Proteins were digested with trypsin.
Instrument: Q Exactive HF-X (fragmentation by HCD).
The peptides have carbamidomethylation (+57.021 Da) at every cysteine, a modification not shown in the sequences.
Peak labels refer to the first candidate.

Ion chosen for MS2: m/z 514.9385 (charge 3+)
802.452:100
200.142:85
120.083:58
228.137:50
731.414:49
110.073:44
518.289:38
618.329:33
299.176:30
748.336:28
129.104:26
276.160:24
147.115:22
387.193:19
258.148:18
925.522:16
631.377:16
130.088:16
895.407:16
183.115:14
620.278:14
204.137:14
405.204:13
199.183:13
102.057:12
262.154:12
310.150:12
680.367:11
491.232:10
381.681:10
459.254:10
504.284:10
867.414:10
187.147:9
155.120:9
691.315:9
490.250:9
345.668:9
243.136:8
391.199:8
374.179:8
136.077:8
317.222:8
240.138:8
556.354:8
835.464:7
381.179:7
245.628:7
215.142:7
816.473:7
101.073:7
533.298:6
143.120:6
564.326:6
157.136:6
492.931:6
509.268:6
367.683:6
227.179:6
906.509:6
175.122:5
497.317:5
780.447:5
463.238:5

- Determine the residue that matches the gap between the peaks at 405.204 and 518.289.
  A difference of 113.085 is observed; it matches leucine or isoleucine (L/I), residue mass 113.084.

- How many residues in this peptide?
  13 residues long.

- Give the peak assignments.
  101.073: a1
102.057: immonium E
110.073: immonium H
120.083: immonium F
129.104: y1-H2O
130.088: y1-NH3
147.115: y1
245.628: b4-H2O²⁺
258.148: y2-H2O
276.160: y2
310.150: b5-H2O²⁺
345.668: b6-H2O²⁺
374.179: b7-H2O²⁺
387.193: y3-H2O
405.204: y3
490.250: b4-H2O
491.232: b4-NH3
509.268: y9-H2O²⁺
518.289: y4
620.278: b5-NH3
631.377: y5
691.315: b6-NH3
748.336: b7-NH3
835.464: y7
895.407: b8-NH3
906.509: y8

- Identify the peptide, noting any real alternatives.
  QELHEAGFIIEEK
Estimated probability: 99%
Another precursor seems to contribute: NLALNIESR/2 at m/z 515.30, with y1 175.122, b2 228.137, y2 262.154, b3 299.176, y3 391.199, y4 504.284, y5 618.329, y6 731.414, y7 802.452